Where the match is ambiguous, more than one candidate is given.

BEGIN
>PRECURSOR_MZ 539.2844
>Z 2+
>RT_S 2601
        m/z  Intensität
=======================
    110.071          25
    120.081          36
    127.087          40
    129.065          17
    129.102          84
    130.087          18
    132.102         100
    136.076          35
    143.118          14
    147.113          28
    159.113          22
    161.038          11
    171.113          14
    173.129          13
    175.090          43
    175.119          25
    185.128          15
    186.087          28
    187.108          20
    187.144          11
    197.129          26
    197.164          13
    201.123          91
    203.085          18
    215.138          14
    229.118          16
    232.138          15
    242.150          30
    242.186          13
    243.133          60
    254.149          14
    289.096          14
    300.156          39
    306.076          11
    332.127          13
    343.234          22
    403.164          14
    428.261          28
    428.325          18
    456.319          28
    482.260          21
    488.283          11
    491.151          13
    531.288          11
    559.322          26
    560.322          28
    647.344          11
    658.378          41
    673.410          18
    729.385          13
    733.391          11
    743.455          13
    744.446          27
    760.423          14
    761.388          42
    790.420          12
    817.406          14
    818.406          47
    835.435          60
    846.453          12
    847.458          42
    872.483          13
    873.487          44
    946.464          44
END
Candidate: KITISDCGQL [almost certain, 99%]
Modified residues: none | Elemental formula: C45H80N12O16S | Precursor mass error: +0.6 ppm | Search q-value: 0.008 | From protein: Peptidyl-prolyl cis-trans isomerase A (Ppia, P17742) | Position in protein: 155-164 | Protein's organism: Mus musculus | Stretches of unproven order: K1-I2, S5-D6
Identified fragments:
m/z 132.102: y1+
m/z 243.133: y2-NH3+
m/z 818.406: b8+
m/z 946.464: b9+
m/z 761.388: b7+
m/z 658.378: b6+
m/z 300.156: y3-NH3+
m/z 242.150: y2-H2O+
m/z 456.319: b4+
m/z 343.234: b3+
m/z 428.325: a4+
m/z 289.096: internal CGQ
m/z 403.164: y4-NH3+
m/z 242.186: b2+
m/z 733.391: a7+
m/z 306.076: internal SDC

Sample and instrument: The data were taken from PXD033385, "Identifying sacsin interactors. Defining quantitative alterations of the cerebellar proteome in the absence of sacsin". The study's record names Homo sapiens and Mus musculus. Conditions of this sample: strain: C57BL/6; material: cerebellum; genotype: Sacs knockout; extract: whole tissue lysate (8 M urea); method: Orbitrap Exploris 480. Proteolytic enzyme: trypsin. Spectra were acquired by HCD fragmentation.